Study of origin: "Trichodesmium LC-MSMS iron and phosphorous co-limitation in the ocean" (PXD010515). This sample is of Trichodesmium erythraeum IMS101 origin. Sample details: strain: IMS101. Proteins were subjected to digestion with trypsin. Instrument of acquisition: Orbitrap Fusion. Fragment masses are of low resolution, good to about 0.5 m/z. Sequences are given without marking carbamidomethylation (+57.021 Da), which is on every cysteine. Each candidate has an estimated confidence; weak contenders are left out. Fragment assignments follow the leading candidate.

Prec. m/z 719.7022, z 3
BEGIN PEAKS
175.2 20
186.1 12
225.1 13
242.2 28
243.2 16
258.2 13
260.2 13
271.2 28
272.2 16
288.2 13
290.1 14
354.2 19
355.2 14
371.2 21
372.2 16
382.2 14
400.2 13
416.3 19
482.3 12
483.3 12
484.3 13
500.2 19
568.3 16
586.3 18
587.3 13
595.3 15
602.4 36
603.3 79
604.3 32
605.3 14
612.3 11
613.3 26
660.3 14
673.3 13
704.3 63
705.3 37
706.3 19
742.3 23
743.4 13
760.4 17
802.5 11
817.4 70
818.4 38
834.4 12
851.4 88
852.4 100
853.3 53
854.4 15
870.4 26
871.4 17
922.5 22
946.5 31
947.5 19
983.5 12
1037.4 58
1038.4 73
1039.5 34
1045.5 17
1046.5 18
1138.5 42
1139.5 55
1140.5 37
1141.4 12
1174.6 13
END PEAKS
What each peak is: 416.3 -> y4; 602.4 -> y6 +GE; 673.3 -> y7 +A; 760.4 -> y8 +S; 817.4 -> y9 +G; 946.5 -> y10 +E; 1045.5 -> y11 +V; 1174.6 -> y12 +E; 242.2 -> b2 +LQ; 371.2 -> b3 +E; 500.2 -> b4 +E; 613.3 -> b5 +L; 742.3 -> b6 +E; 870.4 -> b7 +Q; 983.5 -> b8 +L; 225.1 -> b2-NH3; 354.2 -> b3-NH3; 482.3 -> b4-H2O; 595.3 -> b5-H2O; 852.4 -> b7-H2O; 818.4 -> y9 isotope; 853.3 -> b7-H2O isotope; 947.5 -> y10 isotope
Putative peptide: LQEELEQLEVEGSAGEGLVK
ID confidence: 98%
Mods: none
Molecular formula: C92H153N23O36
Share of listed intensity explained: 38%
From protein: Nucleoid-associated protein Tery_4027 (Tery_4027, Q10XH9)
Protein's organism: Trichodesmium erythraeum
Residues the ladder does not order: L1-Q2, G15-E16, G17-K20